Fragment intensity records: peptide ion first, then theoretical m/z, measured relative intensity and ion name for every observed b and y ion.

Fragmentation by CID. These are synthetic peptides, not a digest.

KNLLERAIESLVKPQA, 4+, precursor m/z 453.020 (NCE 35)
218.114 2 y2
222.134 1 y4++
235.160 5 b4++
243.145 10 b2
252.157 4 b6+++
271.668 123 y5++
313.531 6 b8+++
315.166 27 y3
328.211 36 y6++
356.229 28 b3
356.545 28 b9+++
371.727 40 y7++
385.556 109 b10+++
404.575 3 y11+++
423.250 123 b11+++
436.248 62 y8++
443.261 144 y4
447.589 2 y12+++
456.273 1 b12+++
469.793 62 b8++
485.284 2 y13+++
492.790 1 y9++
498.972 10 b13+++
522.979 8 y14+++
528.308 2 y10++
531.323 19 b14+++
534.314 135 b9++
542.330 535 y5
560.993 9 y15+++
577.830 999 b10++
598.356 10 b5
606.359 7 y11++
634.372 591 b11++
655.414 16 y6
670.880 1 y12++
683.906 45 b12++
727.422 2 y13++
742.446 11 y7
754.457 1 b6
783.964 1 y14++
796.480 1 b14++

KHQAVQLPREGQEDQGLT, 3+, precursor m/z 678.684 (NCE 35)
233.132 4 b4++
233.150 4 y2
266.161 8 b2
290.171 4 y3
346.696 4 b6++
394.220 5 b3
403.238 22 b7++
418.230 10 y4
451.764 1 b8++
465.257 3 b4
529.815 20 b9++
533.257 9 y5
564.325 11 b5
594.336 15 b10++
615.291 26 y11++
622.847 13 b11++
662.299 19 y6
671.833 5 y12++
686.876 27 b12++
692.384 6 b6
735.863 8 y13++
751.397 58 b13++
785.397 10 y14++
790.358 2 y7
805.468 16 b7
808.911 98 b14++
820.916 6 y15++
847.379 5 y8
872.940 236 b15++
884.945 15 y16++
901.451 999 b16++
902.521 138 b8
953.474 6 y17++
957.993 406 b17++
976.422 6 y9
1058.622 1 b9
1132.523 1 y10
1187.664 1 b10
1229.576 6 y11
1244.686 1 b11
1342.660 1 y12
1640.824 1 y15

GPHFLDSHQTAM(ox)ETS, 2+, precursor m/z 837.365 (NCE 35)
292.140 28 b3
336.140 12 y3
439.209 67 b4
446.209 2 b8++
483.176 85 y4
504.209 6 y9++
510.238 10 b9++
552.293 172 b5
554.213 61 y5
561.722 8 y10++
596.281 67 b11++
618.264 12 y11++
655.260 62 y6
667.320 259 b6
669.798 408 b12++
691.798 17 y12++
734.320 821 b13++
754.352 95 b7
760.328 999 y13++
783.319 101 y7
784.844 958 b14++
808.854 7 y14++
891.411 121 b8
920.378 42 y8
1007.410 281 y9
1019.469 185 b9
1120.517 172 b10
1122.437 123 y10
1191.554 272 b11
1235.521 118 y11
1338.590 72 b12
1382.589 75 y12
1467.632 11 b13
1519.648 12 y13

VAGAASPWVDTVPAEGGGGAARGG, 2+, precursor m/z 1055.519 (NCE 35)
299.171 1 b4
360.199 5 y4
370.208 5 b5
431.236 2 y5
457.241 11 b6
478.731 1 y12++
488.258 4 y6
528.265 2 y13++
545.279 9 y7
554.293 4 b7
602.300 12 y8
636.302 1 y15++
659.322 97 y9
740.373 20 b8
778.876 1 y17++
788.365 30 y10
827.403 109 y18++
839.441 66 b9
859.402 14 y11
870.919 80 y19++
906.437 7 y20++
941.956 4 y21++
954.468 31 b10
956.454 999 y12
970.466 56 y22++
989.492 41 b22++
1005.985 2 y23++
1018.003 12 b23++
1154.584 218 b12
1156.571 105 y14
1251.637 5 b13
1271.597 176 y15
1322.674 8 b14
1370.666 47 y16
1451.717 21 b15
1508.738 4 b16
1556.745 11 y17
1565.759 2 b17
1622.781 2 b18
1653.798 155 y18
1679.802 2 b19
1740.830 30 y19
1750.839 6 b20
1811.867 5 y20
1821.877 3 b21
1939.926 1 y22

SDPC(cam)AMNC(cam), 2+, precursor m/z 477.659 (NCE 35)
179.048 35 y1
203.066 17 b2
293.091 670 y2
300.119 6 b3
424.132 402 y3
460.150 285 b4
495.169 231 y4
531.187 384 b5
655.200 14 y5
662.227 999 b6
752.252 43 y6
776.270 79 b7
867.279 1 y7